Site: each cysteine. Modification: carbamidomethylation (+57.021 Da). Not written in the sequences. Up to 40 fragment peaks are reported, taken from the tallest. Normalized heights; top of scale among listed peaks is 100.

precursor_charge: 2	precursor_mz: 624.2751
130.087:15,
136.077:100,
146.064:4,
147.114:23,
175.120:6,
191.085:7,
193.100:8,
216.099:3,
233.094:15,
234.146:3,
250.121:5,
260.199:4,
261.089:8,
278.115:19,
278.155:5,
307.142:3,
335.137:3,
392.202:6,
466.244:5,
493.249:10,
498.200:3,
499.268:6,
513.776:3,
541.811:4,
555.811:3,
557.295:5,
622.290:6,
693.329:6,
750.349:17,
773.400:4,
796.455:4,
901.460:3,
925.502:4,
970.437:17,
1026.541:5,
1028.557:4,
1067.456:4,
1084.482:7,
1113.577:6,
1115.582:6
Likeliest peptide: none found
Observed mass: 1246.536 Da

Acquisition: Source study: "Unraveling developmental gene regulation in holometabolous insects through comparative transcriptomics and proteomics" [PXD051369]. Organism of origin: Bombyx mori. Recorded for this sample: material: whole animal; time: egg, freshly laid (white); stage: egg. The protease here was trypsin. MS instrument: Orbitrap Exploris 480 | fragmentation: HCD.